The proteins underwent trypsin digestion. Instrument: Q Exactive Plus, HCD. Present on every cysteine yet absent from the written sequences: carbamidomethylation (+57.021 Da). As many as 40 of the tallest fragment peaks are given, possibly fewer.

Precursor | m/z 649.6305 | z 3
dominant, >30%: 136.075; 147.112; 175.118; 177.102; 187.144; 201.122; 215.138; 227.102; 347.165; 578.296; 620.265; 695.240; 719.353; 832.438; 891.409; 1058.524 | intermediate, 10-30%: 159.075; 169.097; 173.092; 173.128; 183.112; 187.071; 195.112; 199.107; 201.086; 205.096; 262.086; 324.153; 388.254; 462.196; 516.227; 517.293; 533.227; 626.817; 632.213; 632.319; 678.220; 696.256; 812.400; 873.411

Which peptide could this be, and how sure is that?
GFM[Oxidation]NNDPPPELSDEAGLK - almost certain, 99%

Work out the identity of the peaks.
147.112 = y1+ | 177.102 = a2+ | 205.096 = b2+ | 324.153 = PPE internal | 388.254 = y4+ | 517.293 = y5+ | 578.296 = y11++ | 626.817 = y12++ | 632.319 = y6+ | 678.220 = b6-NH3+ | 695.240 = b6+ | 719.353 = y7+ | 832.438 = y8+ | 1058.524 = y10+

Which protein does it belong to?
SRPBCC family protein (F7D13_03005, A0ABX6EMC3, Methylocystis rosea), residues 132 to 149; the same sequence is also encoded elsewhere (other genes: 1).

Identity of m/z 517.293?
Peak at m/z 517.293, assigned y5+: the last 5 residues (EAGLK), charge 1+.

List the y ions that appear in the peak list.
y1, y4, y5, y6, y7, y8, y10, y11 and y12.

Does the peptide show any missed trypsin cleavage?
No.